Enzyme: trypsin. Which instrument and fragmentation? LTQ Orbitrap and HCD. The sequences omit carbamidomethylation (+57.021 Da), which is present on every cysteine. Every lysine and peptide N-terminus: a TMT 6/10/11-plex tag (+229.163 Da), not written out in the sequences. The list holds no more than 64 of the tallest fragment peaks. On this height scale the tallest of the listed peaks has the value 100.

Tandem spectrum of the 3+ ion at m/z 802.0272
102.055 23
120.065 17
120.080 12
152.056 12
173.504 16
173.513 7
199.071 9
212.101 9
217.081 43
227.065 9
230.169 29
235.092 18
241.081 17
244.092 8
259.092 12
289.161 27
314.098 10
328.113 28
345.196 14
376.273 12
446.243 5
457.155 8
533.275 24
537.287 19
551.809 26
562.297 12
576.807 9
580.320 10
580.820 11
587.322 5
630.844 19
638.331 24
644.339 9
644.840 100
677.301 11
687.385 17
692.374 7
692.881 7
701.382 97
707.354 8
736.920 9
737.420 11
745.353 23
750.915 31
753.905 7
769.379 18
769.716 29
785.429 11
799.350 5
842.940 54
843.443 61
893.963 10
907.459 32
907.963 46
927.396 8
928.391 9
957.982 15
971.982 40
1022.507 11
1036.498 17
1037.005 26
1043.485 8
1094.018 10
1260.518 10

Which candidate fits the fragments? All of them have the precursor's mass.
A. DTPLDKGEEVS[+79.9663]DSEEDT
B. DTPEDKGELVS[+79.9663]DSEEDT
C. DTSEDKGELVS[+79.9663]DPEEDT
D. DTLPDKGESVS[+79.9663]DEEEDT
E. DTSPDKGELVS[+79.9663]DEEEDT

Candidate E. b and y ion matches: 4 for A, 4 for B, 5 for C, 6 for D and 11 for E.

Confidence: 99%
Assigned peaks: {"y1+": 120.065, "y2+": 235.092, "b1+": 345.196, "b2+": 446.243, "b3+": 533.275, "b5+": 745.353, "b6++": 551.809, "b7++": 580.320, "b8++": 644.840, "b9++": 701.382, "b10++": 750.915, "y1-H2O+": 102.055, "y2-H2O+": 217.081, "y14-H2O++": 927.396, "b9-H2O++": 692.374, "b11-H3PO4++": 785.429, "b12-H3PO4++": 842.940, "b13-H3PO4++": 907.459, "b14-H3PO4++": 971.982, "b15-H3PO4++": 1036.498, "b16-H3PO4++": 1094.018, "int. EE-H2O": 241.081, "int. EE": 259.092, "intact tag": 230.169, "b7++ isotope": 580.820, "b9-H2O++ isotope": 692.881, "b12-H3PO4++ isotope": 843.443, "b13-H3PO4++ isotope": 907.963, "b15-H3PO4++ isotope": 1037.005}